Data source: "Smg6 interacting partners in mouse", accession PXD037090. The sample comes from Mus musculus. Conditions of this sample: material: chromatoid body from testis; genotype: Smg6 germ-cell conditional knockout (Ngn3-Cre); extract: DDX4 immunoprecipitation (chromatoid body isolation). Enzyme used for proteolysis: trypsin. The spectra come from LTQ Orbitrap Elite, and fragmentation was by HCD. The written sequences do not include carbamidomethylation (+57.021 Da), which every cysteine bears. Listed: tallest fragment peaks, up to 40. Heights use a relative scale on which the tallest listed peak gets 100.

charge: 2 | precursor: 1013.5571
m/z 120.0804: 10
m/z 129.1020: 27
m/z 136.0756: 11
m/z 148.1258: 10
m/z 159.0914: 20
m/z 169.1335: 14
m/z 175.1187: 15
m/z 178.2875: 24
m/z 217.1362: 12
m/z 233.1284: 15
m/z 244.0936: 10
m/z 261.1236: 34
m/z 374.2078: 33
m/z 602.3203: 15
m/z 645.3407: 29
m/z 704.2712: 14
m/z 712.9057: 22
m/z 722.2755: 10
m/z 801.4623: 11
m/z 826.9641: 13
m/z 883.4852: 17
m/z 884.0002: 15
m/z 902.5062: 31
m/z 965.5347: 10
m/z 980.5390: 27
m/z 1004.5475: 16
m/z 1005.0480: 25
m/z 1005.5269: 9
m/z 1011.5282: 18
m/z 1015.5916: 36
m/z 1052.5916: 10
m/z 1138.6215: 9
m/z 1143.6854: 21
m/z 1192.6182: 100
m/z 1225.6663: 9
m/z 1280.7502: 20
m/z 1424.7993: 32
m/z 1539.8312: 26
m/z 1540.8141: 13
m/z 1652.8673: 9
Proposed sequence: PYLIDGSHKITQSNAILR (confident)
Error: -0.5 ppm; Share of listed intensity explained: 50%; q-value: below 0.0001; Precursor neutral mass: 2025.100 Da
Matched peaks:
175.12 y(1)
801.46 y(7)
902.51 y(8)
1015.59 y(9)
1143.69 y(10)
1280.75 y(11)
1424.80 y(13)
712.91 y(13) 2+
1539.83 y(14)
826.96 y(15) 2+
261.12 b(2)
374.21 b(3)
602.32 b(5)
1011.53 b(9)
1225.67 b(11)
233.13 a(2)
1004.55 precursor-H2O 2+
1005.05 precursor-NH3 2+
136.08 Imm-Y